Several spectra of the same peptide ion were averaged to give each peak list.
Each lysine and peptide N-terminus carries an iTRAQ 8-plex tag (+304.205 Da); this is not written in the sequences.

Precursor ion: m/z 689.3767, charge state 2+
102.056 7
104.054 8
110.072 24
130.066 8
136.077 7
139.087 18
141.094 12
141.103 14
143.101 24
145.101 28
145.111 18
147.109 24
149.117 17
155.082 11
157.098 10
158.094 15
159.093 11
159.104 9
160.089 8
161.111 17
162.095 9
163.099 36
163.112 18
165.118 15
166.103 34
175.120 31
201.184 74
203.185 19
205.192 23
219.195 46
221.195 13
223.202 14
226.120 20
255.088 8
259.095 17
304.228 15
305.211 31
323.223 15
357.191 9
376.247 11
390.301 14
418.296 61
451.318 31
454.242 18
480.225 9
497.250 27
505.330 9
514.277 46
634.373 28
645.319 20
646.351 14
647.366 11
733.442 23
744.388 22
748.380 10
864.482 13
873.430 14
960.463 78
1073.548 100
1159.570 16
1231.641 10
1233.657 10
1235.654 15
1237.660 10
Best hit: LSEVMPGAGGR
Match confidence: 0.99
PTMs: only the fixed ones
Monoisotopic mass: 1376.7389 Da
Protein match: Ribonuclease I (rna, P21338)
Location: 135-145
Organism: Escherichia coli
Order taken from the database: P6-G10
Assigned peaks:
102.056 7 Imm-E
104.054 8 Imm-M
110.072 24 ?
130.066 8 ?
136.077 7 ?
139.087 18 ?
141.094 12 ?
141.103 14 ?
143.101 24 ?
145.101 28 ?
145.111 18 ?
147.109 24 ?
149.117 17 ?
155.082 11 ?
157.098 10 ?
158.094 15 y1-NH3
159.093 11 ?
159.104 9 ?
160.089 8 ?
161.111 17 ?
162.095 9 ?
163.099 36 ?
163.112 18 ?
165.118 15 ?
166.103 34 ?
175.120 31 y1
201.184 74 ?
203.185 19 ?
205.192 23 ?
219.195 46 ?
221.195 13 ?
223.202 14 ?
226.120 20 int. PGA
255.088 8 ?
259.095 17 ?
304.228 15 ?
305.211 31 tag ion
323.223 15 ?
357.191 9 ?
376.247 11 ?
390.301 14 a1
418.296 61 b1
451.318 31 ?
454.242 18 ?
480.225 9 ?
497.250 27 y6-NH3
505.330 9 b2
514.277 46 y6
634.373 28 b3
645.319 20 y7
646.351 14 ?
647.366 11 ?
733.442 23 b4
744.388 22 y8
748.380 10 ?
864.482 13 b5
873.430 14 y9
960.463 78 y10
1073.548 100 ?
1159.570 16 ?
1231.641 10 ?
1233.657 10 ?
1235.654 15 ?
1237.660 10 ?

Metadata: Species sampled: Escherichia coli. MS2 fragmentation method: HCD.